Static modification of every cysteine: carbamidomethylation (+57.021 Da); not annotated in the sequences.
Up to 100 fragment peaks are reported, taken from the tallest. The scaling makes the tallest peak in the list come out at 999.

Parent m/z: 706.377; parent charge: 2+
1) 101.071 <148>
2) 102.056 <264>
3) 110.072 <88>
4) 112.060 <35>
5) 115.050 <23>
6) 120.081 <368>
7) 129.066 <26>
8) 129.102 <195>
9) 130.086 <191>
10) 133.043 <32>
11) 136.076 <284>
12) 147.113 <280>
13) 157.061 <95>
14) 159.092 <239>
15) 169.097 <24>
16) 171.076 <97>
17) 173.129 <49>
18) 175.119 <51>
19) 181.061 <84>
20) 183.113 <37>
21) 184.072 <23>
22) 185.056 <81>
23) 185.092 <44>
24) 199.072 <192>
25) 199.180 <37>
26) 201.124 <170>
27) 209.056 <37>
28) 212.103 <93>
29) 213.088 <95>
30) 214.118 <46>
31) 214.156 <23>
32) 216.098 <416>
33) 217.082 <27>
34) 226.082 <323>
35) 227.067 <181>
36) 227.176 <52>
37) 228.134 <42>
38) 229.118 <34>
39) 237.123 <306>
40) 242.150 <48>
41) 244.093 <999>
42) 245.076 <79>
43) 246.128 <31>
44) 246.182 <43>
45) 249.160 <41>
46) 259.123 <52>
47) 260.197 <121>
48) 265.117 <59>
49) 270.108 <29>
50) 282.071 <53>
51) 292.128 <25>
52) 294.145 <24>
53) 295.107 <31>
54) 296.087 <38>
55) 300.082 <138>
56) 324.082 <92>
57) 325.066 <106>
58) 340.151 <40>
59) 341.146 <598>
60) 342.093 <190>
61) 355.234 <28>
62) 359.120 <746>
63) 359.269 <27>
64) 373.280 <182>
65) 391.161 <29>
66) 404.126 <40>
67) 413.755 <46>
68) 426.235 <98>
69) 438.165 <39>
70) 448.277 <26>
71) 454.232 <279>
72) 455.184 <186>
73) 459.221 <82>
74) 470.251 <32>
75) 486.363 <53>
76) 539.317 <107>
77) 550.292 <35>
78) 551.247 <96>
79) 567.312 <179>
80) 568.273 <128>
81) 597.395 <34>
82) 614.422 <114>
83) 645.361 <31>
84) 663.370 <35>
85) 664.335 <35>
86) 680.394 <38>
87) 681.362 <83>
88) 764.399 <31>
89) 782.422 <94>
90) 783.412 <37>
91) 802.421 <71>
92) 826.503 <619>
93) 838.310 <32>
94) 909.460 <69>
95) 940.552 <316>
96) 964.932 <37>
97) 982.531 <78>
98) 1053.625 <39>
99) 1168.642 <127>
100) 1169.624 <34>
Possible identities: {"NEDINPDQILLK": "firm, 99%"}
Modifications: none
Calculated mass: 1410.7355 Da
Intensity explained: 62%
Protein: Glutamate--tRNA ligase (gltX, S5ZYS3)
Measured neutral mass: 1410.739 Da
Order not fixed by the main ion series: N1-E2, P6-D7
Peak annotations: imm Q 101.071; imm E 102.056; y1-H2O 129.102; y1-NH3 130.086; y1 147.113; int PD-CO 185.092; int IL-CO 199.180; int DI-CO 201.124; int NP 212.103; int PD 213.088; int QI-CO 214.156; a2 216.098; int ED-CO 217.082; b2-H2O 226.082; b2-NH3 227.067; int IL 227.176; int IN 228.134; int DI 229.118; int QI 242.150; b2 244.093; int ED 245.076; y2 260.197; int PDQ 341.146; b3-NH3 342.093; int QIL 355.234; b3 359.120; y3 373.280; y7^2+ 413.755; int PDQI 454.232; int NPDQ 455.184; y4 486.363; int PDQIL 567.312; y5-NH3 597.395; y5 614.422; int PDQILL 680.394; y7 826.503; y8 940.552; y9 1053.625

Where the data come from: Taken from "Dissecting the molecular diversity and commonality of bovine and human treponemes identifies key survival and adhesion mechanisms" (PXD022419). Conditions of this sample: organism: Treponema pedis; material: cell pellet. Proteolytic enzyme: trypsin. The peptides were measured on Q Exactive.